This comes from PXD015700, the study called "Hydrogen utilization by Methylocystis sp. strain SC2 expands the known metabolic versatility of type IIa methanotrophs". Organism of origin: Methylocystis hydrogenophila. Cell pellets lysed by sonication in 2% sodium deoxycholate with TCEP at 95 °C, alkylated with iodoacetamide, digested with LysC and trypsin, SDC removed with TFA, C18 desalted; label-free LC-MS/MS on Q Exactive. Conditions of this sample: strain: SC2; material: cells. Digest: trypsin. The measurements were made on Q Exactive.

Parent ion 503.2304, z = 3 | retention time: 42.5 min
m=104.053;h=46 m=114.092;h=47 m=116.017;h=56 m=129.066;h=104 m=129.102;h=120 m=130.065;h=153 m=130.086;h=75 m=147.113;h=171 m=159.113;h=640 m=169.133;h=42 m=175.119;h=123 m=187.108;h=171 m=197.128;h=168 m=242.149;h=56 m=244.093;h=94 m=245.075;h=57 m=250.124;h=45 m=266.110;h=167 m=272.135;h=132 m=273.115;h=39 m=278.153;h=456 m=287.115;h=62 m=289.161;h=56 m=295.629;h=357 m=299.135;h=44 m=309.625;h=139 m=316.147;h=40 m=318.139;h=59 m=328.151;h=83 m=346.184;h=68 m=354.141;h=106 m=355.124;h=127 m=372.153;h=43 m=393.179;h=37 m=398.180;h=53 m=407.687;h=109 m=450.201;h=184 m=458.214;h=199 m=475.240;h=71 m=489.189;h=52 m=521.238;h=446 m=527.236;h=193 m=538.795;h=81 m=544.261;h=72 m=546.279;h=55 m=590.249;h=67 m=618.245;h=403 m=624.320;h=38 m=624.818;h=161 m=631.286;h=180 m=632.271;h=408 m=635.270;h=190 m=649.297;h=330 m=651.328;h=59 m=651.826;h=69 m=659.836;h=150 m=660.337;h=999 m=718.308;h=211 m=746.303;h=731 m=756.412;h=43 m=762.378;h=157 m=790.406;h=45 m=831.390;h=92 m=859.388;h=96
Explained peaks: y1 at 147.11; y2 at 278.15; y3 at 393.18; y4 at 450.20; y5 at 521.24; y6 at 649.30; y7 at 762.38; b2 at 272.14; b3 at 458.21; b4 at 618.25; b4++ at 309.63; b5 at 746.30; b6 at 859.39; y1-H2O at 129.10; y1-NH3 at 130.09; y6-H2O at 631.29; y6-NH3 at 632.27; y6-H2O++ at 316.15; a4 at 590.25; a5 at 718.31; a6 at 831.39; internal-AG at 129.07; internal-QI at 242.15; internal-AGD at 244.09; internal-QAGD at 372.15; immonium M at 104.05
Peptide: RDWC[Carbamidomethyl]QIQAGDMK
Match confidence: 99%
Other contenders: nothing close
Mods: carbamidomethylation on C4 | Formula: C62H98N20O20S2 | Calculated mass: 1506.6708 Da | Explained intensity: 50% | Measured neutral mass: 1506.669 Da